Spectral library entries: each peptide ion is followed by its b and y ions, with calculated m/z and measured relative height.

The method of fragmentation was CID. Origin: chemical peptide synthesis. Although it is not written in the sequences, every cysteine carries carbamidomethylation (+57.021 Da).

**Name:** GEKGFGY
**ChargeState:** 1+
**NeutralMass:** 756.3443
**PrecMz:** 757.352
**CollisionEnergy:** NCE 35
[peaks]
239.103 = 2 [y_2],
315.166 = 8 [b_3],
372.188 = 20 [b_4],
443.193 = 3 [y_4],
519.256 = 100 [b_5],
571.287 = 84 [y_5],
576.278 = 51 [b_6],
700.330 = 3 [y_6]
//

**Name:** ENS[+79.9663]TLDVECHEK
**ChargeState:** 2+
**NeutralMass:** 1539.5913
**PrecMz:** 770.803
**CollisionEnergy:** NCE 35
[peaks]
244.093 = 3 [b_2],
276.155 = 5 [y_2],
411.091 = 3 [b_3],
413.214 = 11 [y_3],
458.695 = 1 [y_7++],
512.139 = 2 [b_4],
515.237 = 3 [y_8++],
565.761 = 17 [y_9++],
573.245 = 41 [y_4],
625.223 = 6 [b_5],
649.260 = 19 [y_10++],
697.750 = 2 [b_11++],
702.288 = 100 [y_5],
706.282 = 16 [y_11++],
740.250 = 11 [b_6],
801.356 = 64 [y_6],
839.318 = 2 [b_7],
916.383 = 50 [y_7],
968.361 = 2 [b_8],
1029.467 = 15 [y_8],
1130.515 = 9 [y_9],
1265.450 = 1 [b_10],
1297.513 = 1 [y_10],
1394.493 = 5 [b_11]
//

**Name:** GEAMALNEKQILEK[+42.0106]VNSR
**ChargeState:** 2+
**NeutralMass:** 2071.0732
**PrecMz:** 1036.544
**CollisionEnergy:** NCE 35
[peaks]
376.194 = 17 [y_3],
389.149 = 2 [b_4],
460.186 = 7 [b_5],
475.262 = 25 [y_4],
536.758 = 2 [b_10++],
573.270 = 7 [b_6],
593.300 = 1 [b_11++],
628.870 = 6 [y_10++],
645.368 = 70 [y_5],
649.842 = 2 [b_12++],
687.313 = 7 [b_7],
693.391 = 2 [y_11++],
714.364 = 4 [b_13++],
750.412 = 16 [y_12++],
774.410 = 69 [y_6],
799.416 = 22 [b_14++],
806.954 = 14 [y_13++],
816.356 = 16 [b_8],
842.473 = 18 [y_14++],
848.951 = 2 [b_15++],
887.495 = 98 [y_7],
905.972 = 3 [b_16++],
907.993 = 27 [y_15++],
943.512 = 86 [y_16++],
944.451 = 21 [b_9],
949.488 = 2 [b_17++],
1000.579 = 77 [y_8],
1072.509 = 23 [b_10],
1128.637 = 100 [y_9],
1185.593 = 32 [b_11],
1256.732 = 74 [y_10],
1298.677 = 24 [b_12],
1385.775 = 38 [y_11],
1427.720 = 19 [b_13],
1499.818 = 58 [y_12],
1597.825 = 11 [b_14],
1612.902 = 29 [y_13],
1683.939 = 10 [y_14],
1696.894 = 11 [b_15],
1810.937 = 4 [b_16],
1897.969 = 2 [b_17]
//

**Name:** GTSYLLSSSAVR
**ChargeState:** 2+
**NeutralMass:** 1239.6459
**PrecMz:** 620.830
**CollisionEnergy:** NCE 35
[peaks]
175.119 = 3 [y_1],
274.187 = 14 [y_2],
345.224 = 28 [y_3],
409.172 = 4 [b_4],
432.257 = 41 [y_4],
498.280 = 3 [y_9++],
519.289 = 58 [y_5],
522.256 = 28 [b_5],
541.796 = 11 [y_10++],
592.320 = 3 [y_11++],
606.321 = 100 [y_6],
635.340 = 33 [b_6],
719.405 = 79 [y_7],
722.372 = 31 [b_7],
809.404 = 18 [b_8],
832.489 = 29 [y_8],
896.436 = 16 [b_9],
967.473 = 12 [b_10],
995.552 = 5 [y_9],
1066.542 = 26 [b_11],
1082.584 = 4 [y_10]
//

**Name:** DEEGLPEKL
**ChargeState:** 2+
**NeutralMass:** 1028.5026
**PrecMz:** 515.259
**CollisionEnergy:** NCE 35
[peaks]
245.077 = 17 [b_2],
260.197 = 8 [y_2],
328.703 = 1 [y_6++],
374.119 = 7 [b_3],
389.239 = 2 [y_3],
393.224 = 5 [y_7++],
431.141 = 8 [b_4],
449.711 = 23 [b_8++],
457.745 = 2 [y_8++],
486.292 = 100 [y_4],
544.225 = 48 [b_5],
599.376 = 4 [y_5],
641.278 = 1 [b_6],
656.398 = 17 [y_6],
770.320 = 9 [b_7],
785.440 = 19 [y_7],
898.415 = 10 [b_8]
//

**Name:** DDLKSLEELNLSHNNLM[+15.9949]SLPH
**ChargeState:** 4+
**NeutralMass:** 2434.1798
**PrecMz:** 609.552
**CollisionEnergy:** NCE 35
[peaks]
231.061 = 2 [b_2],
253.130 = 6 [y_2],
300.644 = 5 [y_5++],
344.145 = 2 [b_3],
357.186 = 10 [y_6++],
366.214 = 2 [y_3],
401.203 = 2 [b_7++],
453.246 = 25 [y_4],
464.894 = 4 [y_12+++],
465.724 = 6 [b_8++],
472.240 = 1 [b_4],
502.589 = 7 [y_13+++],
522.266 = 10 [b_9++],
536.934 = 1 [b_14+++],
539.759 = 6 [y_9++],
545.603 = 3 [y_14+++],
559.272 = 1 [b_5],
574.948 = 42 [b_15+++],
579.288 = 7 [b_10++],
583.275 = 33 [y_10++],
588.618 = 1 [y_15+++],
600.281 = 40 [y_5],
612.643 = 3 [b_16+++],
626.312 = 1 [y_16+++],
635.830 = 8 [b_11++],
639.817 = 18 [y_11++],
661.654 = 30 [b_17+++],
672.356 = 4 [b_6],
679.346 = 5 [b_12++],
690.665 = 3 [b_18+++],
696.838 = 48 [y_12++],
698.021 = 15 [y_18+++],
713.365 = 4 [y_6],
728.360 = 3 [b_19+++],
735.716 = 12 [y_19+++],
747.875 = 2 [b_13++],
753.380 = 6 [y_13++],
760.711 = 2 [b_20+++],
801.399 = 6 [b_7],
804.897 = 3 [b_14++],
817.901 = 3 [y_14++],
827.408 = 1 [y_7],
861.918 = 100 [b_15++],
918.460 = 16 [b_16++],
930.441 = 19 [b_8],
941.451 = 1 [y_8],
1043.526 = 3 [b_9],
1157.568 = 3 [b_10]
//

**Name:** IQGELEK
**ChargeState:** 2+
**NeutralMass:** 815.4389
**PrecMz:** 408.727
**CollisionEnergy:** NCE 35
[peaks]
147.113 = 14 [y_1],
242.150 = 18 [b_2],
276.155 = 32 [y_2],
288.155 = 9 [y_5++],
352.185 = 100 [y_6++],
389.239 = 18 [y_3],
428.214 = 9 [b_4],
518.282 = 9 [y_4],
541.298 = 18 [b_5],
575.304 = 64 [y_5],
670.341 = 14 [b_6],
703.362 = 36 [y_6]
//

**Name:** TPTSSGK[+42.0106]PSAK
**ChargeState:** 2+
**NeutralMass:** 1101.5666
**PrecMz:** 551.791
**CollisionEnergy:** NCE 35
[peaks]
199.108 = 24 [b_2],
300.155 = 8 [b_3],
315.184 = 3 [y_6++],
351.177 = 14 [b_7++],
358.701 = 3 [y_7++],
387.187 = 14 [b_4],
402.235 = 2 [y_4],
452.740 = 28 [y_9++],
474.219 = 19 [b_5],
478.738 = 1 [b_10++],
501.267 = 97 [y_10++],
531.241 = 8 [b_6],
572.340 = 9 [y_5],
629.362 = 77 [y_6],
716.394 = 100 [y_7],
803.426 = 73 [y_8],
885.431 = 1 [b_9],
904.473 = 58 [y_9],
956.468 = 2 [b_10],
1001.526 = 1 [y_10]
//

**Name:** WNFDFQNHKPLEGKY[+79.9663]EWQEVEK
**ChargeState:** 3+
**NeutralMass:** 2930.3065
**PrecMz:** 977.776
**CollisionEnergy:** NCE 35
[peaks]
301.130 = 8 [b_2],
375.224 = 12 [y_3],
448.198 = 6 [b_3],
474.227 = 2 [y_7++],
504.266 = 12 [y_4],
545.230 = 1 [b_8++],
563.225 = 13 [b_4],
609.278 = 3 [b_9++],
632.325 = 9 [y_5],
657.804 = 4 [b_10++],
659.789 = 6 [y_9++],
688.300 = 22 [y_10++],
710.293 = 5 [b_5],
714.346 = 9 [b_11++],
752.821 = 5 [y_11++],
778.868 = 18 [b_12++],
807.378 = 5 [b_13++],
809.363 = 12 [y_12++],
818.404 = 32 [y_6],
838.352 = 7 [b_6],
857.890 = 100 [y_13++],
871.426 = 35 [b_14++],
921.937 = 30 [y_14++],
947.447 = 20 [y_7],
952.395 = 13 [b_7],
990.467 = 7 [y_15++],
992.941 = 2 [b_15++],
1047.488 = 21 [y_16++],
1057.462 = 6 [b_16++],
1089.454 = 15 [b_8],
1111.518 = 13 [y_17++],
1150.502 = 9 [b_17++],
1185.052 = 47 [y_18++],
1190.477 = 21 [y_8],
1214.531 = 10 [b_18++],
1217.549 = 33 [b_9],
1242.565 = 20 [y_19++],
1279.052 = 24 [b_19++],
1316.099 = 29 [y_20++],
1318.572 = 8 [y_9],
1328.586 = 18 [b_20++],
1373.121 = 2 [y_21++],
1375.593 = 21 [y_10],
1393.108 = 17 [b_21++],
1427.686 = 5 [b_11],
1504.636 = 1 [y_11],
1556.728 = 5 [b_12],
1617.720 = 6 [y_12],
1714.772 = 6 [y_13]
//